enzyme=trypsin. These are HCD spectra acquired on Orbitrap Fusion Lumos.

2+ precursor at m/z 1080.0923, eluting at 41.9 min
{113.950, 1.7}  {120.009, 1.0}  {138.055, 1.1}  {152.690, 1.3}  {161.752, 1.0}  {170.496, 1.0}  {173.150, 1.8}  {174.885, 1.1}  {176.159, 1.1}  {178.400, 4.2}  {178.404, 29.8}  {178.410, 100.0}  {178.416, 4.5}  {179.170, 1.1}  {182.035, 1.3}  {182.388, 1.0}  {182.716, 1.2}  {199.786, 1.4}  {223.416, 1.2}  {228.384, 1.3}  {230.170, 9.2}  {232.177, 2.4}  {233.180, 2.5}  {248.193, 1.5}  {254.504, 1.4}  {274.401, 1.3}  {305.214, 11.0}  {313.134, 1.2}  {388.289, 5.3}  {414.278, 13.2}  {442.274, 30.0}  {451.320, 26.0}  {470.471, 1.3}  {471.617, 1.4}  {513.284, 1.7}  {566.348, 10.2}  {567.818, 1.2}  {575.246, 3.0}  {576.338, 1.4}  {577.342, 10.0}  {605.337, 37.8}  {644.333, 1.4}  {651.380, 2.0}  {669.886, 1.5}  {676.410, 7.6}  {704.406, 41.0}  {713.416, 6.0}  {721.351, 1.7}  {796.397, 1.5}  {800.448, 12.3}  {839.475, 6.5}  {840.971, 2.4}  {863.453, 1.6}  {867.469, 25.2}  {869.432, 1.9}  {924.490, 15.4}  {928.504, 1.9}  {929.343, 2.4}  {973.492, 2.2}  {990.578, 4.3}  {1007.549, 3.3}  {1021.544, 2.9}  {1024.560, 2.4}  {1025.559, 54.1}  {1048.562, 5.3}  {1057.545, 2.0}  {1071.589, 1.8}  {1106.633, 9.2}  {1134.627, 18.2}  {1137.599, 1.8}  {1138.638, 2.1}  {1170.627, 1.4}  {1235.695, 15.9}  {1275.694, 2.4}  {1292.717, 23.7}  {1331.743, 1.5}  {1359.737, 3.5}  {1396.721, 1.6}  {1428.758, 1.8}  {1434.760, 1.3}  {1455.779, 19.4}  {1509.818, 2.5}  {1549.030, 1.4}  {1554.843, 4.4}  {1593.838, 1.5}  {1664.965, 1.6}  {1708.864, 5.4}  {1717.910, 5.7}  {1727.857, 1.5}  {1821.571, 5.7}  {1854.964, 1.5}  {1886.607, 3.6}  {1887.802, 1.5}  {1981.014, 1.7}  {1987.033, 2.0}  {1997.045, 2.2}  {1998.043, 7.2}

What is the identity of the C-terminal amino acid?
That is lysine (K).

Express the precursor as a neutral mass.
2158.170 Da, from (m/z − 1.00728) × 2.

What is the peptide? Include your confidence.
(tmtpro)-HYVYGPLPQSFDK(tmtpro)
Probability: 99%
Close rivals: n/a

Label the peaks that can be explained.
451.32 is y1, 566.35 is y2, 713.42 is y3, 800.45 is y4, 928.50 is y5, 1025.56 is y6, 513.28 is y6++, 1138.64 is y7, 1235.70 is y8, 1292.72 is y9, 1455.78 is y10, 1554.84 is y11, 1717.91 is y12, 442.27 is b1, 605.34 is b2, 704.41 is b3, 867.47 is b4, 924.49 is b5, 1021.54 is b6, 1134.63 is b7, 567.82 is b7++, 1359.74 is b9, 1593.84 is b11, 1708.86 is b12, 1007.55 is y6-H2O, 1275.69 is y9-NH3, 1428.76 is b10-H2O, 414.28 is a1, 577.34 is a2, 676.41 is a3, 839.48 is a4, 1106.63 is a7, 1331.74 is a9, 1071.59 is prec-NH3++, 575.25 is internal PQSFD, 305.21 is cleaved tag

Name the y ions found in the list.
y1, y2, y3, y4, y5, y6, y7, y8, y9, y10, y11 and y12.

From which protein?
Cytochrome c oxidase subunit 4 isoform 1, mitochondrial (COX4I1, P13073), residues 123 to 135.

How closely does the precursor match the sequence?
Calculated m/z: 1080.0927; error: -0.4 ppm.